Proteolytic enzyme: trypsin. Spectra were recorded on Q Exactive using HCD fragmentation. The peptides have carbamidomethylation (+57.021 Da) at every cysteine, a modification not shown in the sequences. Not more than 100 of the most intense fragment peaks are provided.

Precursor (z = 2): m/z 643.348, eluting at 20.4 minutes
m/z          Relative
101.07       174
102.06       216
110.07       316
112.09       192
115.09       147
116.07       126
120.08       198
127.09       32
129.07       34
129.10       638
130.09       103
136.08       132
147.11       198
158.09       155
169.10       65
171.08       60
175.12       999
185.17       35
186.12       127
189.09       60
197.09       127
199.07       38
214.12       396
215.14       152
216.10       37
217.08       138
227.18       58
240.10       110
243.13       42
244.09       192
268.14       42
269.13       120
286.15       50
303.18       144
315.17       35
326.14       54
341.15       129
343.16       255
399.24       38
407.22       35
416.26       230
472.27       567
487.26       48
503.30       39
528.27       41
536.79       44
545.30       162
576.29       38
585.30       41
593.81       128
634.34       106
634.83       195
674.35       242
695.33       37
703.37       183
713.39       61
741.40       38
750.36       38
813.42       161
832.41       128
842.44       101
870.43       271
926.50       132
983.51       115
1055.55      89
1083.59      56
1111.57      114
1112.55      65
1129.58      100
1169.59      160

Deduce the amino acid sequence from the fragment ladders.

The precursor's neutral mass is 1284.681 Da, given m/z 643.348 and charge 2+.

y-ion series, C-terminus onward, starting at 19.018 (water plus a proton):
y1 175.12: +156.10 = R
y2 303.18: +128.06 = Q
y3 416.26: +113.08 = L/I
y4 545.30: +129.04 = E
y5 674.35: +129.05 = E
From the end of the y ladder to the whole peptide (MH+): 611.34 = an open gap

Reading the b ions from the N-terminus, with a proton (1.007) as the start:
b2 214.12: +213.11 = a gap that fits G + R, or N + V (order open)
b3 343.16: +129.04 = E
b ion 870.43: +527.27 = an open gap
b ion 983.51: +113.08 = L/I
b ion 1111.57: +128.06 = Q
Taking water and the last b ion from MH+ leaves 156.11 = R

Between the cleavages of b 343.16 and y 674.35, by the precursor mass: 269.19 = a gap that fits L/I + R (order open)

That gives <gap 213.11>E<gap 269.19>EELQR; these steps do not settle the rest. Leu and Ile weigh the same, so both are written L.

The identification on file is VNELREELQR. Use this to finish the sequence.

- VN: calculated 213.111, observed 213.11
- LR: calculated 269.185, observed 269.19
Its calculated mass is 1284.679 Da, and the precursor gives 1284.681.

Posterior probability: 99%
Labelled peaks: {"immonium Q": 101.07, "immonium E": 102.06, "immonium R-NH3": 112.09, "y1-NH3": 158.09, "y1": 175.12, "a2": 186.12, "b2-NH3": 197.09, "b2": 214.12, "int(EL-CO)": 215.14, "int(NE-CO)": 216.10, "int(EL)": 243.13, "int(NE)": 244.09, "y2-NH3": 286.15, "y2": 303.18, "a3": 315.17, "b3-NH3": 326.14, "b3": 343.16, "y3-NH3": 399.24, "y6-NH3++": 407.22, "y3": 416.26, "y7++": 472.27, "y8++": 536.79, "y4": 545.30, "y9-NH3++": 585.30, "y9++": 593.81, "parent-H2O++": 634.34, "parent-NH3++": 634.83, "y5": 674.35, "y6-NH3": 813.42, "a7": 842.44, "b7": 870.43, "y7-NH3": 926.50, "b8": 983.51, "y8-NH3": 1055.55, "b9": 1111.57, "y9-NH3": 1169.59}